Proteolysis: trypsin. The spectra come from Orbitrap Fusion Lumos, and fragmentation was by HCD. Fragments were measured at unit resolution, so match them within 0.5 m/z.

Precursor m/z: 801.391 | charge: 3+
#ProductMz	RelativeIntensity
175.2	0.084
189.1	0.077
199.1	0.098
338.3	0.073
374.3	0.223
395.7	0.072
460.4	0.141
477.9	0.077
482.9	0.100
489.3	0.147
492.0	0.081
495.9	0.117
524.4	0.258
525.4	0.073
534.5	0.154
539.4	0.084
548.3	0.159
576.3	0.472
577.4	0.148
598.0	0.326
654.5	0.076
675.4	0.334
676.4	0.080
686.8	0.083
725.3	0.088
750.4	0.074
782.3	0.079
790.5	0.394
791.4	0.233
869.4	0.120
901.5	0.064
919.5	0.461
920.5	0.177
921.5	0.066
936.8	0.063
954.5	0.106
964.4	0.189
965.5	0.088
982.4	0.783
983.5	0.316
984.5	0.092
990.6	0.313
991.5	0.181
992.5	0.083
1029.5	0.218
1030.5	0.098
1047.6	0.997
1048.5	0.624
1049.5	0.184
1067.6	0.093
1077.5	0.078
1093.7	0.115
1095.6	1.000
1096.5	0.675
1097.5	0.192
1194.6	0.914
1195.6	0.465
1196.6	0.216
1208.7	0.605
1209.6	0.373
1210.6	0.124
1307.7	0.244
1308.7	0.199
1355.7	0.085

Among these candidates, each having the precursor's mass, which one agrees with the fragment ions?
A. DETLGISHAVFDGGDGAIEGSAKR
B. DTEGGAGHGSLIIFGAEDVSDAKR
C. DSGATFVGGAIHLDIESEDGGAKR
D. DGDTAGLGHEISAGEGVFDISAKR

B, sequence DTEGGAGHGSLIIFGAEDVSDAKR.

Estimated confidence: 99%
Ions assigned:
y(1): 175.2
a(2): 189.1
b(2)-H2O: 199.1
y(6) 2+: 338.3
y(3): 374.3
y(7) 2+: 395.7
y(8) 2+: 460.4
y(4): 489.3
b(11) 2+: 492.0
y(9) 2+: 495.9
y(10) 2+: 524.4
b(12)-H2O 2+: 539.4
b(12) 2+: 548.3
y(5): 576.3
y(5) isotope: 577.4
y(11) 2+: 598.0
y(12) 2+: 654.5
y(6): 675.4
y(6) isotope: 676.4
y(21) 3+: 686.8
b(8): 725.3
b(9): 782.3
y(7): 790.5
y(7) isotope: 791.4
b(10): 869.4
y(8)-H2O: 901.5
y(8): 919.5
y(8) isotope: 920.5
y(18) 2+: 936.8
b(11)-H2O: 964.4
b(11)-H2O isotope: 965.5
b(11): 982.4
b(11) isotope: 983.5
y(9): 990.6
y(9) isotope: 991.5
y(10)-H2O or y(21) 2+: 1029.5
y(10): 1047.6
y(10) isotope: 1048.5
b(12)-H2O: 1077.5
y(22) 2+: 1093.7
b(12): 1095.6
b(12) isotope: 1096.5
y(11): 1194.6
y(11) isotope: 1195.6
b(13): 1208.7
b(13) isotope: 1209.6
y(12): 1307.7
y(12) isotope: 1308.7
b(14): 1355.7